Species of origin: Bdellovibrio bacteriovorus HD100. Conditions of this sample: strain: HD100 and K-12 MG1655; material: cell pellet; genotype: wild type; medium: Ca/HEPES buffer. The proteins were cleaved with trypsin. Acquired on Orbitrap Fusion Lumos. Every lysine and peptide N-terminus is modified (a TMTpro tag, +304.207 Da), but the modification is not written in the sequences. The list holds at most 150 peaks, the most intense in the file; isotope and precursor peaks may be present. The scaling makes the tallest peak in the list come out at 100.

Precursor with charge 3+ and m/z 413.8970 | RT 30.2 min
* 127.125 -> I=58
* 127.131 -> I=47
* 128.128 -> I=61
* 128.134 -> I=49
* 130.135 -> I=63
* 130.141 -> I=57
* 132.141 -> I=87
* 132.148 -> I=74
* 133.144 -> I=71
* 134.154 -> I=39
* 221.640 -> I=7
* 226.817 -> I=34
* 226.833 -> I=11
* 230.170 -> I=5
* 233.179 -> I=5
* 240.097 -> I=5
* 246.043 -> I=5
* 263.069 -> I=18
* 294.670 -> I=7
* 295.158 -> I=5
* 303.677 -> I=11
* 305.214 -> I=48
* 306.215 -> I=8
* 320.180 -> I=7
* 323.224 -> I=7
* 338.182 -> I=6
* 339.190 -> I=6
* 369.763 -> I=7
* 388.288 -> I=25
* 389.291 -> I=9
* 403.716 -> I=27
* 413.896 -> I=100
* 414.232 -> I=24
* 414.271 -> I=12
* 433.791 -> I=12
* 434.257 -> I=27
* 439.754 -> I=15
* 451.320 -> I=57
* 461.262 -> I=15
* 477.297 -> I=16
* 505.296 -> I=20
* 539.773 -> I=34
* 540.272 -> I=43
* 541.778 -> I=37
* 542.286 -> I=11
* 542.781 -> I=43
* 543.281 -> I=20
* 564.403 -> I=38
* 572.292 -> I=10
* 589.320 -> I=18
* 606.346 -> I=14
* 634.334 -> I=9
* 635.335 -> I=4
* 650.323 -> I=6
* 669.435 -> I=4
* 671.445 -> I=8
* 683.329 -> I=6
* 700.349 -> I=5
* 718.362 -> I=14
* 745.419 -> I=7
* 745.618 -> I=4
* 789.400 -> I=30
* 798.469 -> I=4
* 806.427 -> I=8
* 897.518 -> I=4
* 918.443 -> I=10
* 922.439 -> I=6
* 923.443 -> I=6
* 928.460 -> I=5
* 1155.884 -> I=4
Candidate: EAEQFRR
Certainty: 75%
Other possibilities: nothing close
Precursor neutral mass: 1238.669 Da
Assigned peaks: 127.125 tag reporter | 127.131 tag reporter | 128.128 tag reporter | 128.134 tag reporter | 130.135 tag reporter | 130.141 tag reporter | 132.141 tag reporter | 132.148 tag reporter | 133.144 tag reporter | 134.154 tag reporter | 303.677 y_4^2 | 305.214 whole tag | 306.215 whole tag 13C | 403.716 y_6^2 | 413.896 precursor^3 | 414.232 precursor^3 13C | 434.257 b_1 | 461.262 y_3-NH3 | 477.297 a_2 | 505.296 b_2 | 589.320 y_4-NH3 | 606.346 y_4 | 634.334 b_3 | 635.335 b_3 13C | 718.362 y_5-NH3 | 789.400 y_6-NH3 | 806.427 y_6